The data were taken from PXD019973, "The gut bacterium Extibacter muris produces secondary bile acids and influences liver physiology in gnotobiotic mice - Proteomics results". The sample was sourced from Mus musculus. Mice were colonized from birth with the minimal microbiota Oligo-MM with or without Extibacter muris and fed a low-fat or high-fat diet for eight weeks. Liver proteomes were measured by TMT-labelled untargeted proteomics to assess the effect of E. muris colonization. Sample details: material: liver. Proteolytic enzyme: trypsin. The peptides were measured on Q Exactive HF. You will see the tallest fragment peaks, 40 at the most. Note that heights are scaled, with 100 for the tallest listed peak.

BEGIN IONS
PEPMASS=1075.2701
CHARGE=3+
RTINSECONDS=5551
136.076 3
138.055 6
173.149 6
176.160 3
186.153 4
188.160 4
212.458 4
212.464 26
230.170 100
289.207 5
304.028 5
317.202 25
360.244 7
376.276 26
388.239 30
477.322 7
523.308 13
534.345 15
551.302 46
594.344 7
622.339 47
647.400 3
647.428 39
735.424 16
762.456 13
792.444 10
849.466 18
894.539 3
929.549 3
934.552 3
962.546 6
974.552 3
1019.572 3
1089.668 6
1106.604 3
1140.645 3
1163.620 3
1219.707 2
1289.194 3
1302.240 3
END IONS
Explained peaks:
136.076 Y immonium
230.170 cleaved tag
289.207 a1
317.202 b1
360.244 a2
376.276 y1
388.239 b2
477.322 y2
523.308 a3
534.345 y3
551.302 b3
594.344 a4
622.339 b4
647.428 y4
735.424 b5
762.456 y5
792.444 b6
849.466 b7
934.552 a8
962.546 b8
974.552 y13++
1019.572 b9
1089.668 y8
1106.604 b10
1163.620 b11
1289.194 b21++
Peptide matches:
  (tmt)-SAYALGGLGSGIC(cam)PN(deam)K(tmt)ETLIDLGTK(tmt) (0.75)
  (tmt)-SAYALGGLGSGIC(cam)PNK(tmt)ETLIDLGTK(tmt) with an M+1 precursor (0.05)
The 1 Da shift has two readings: isotope or deamidation.
Species: Mus musculus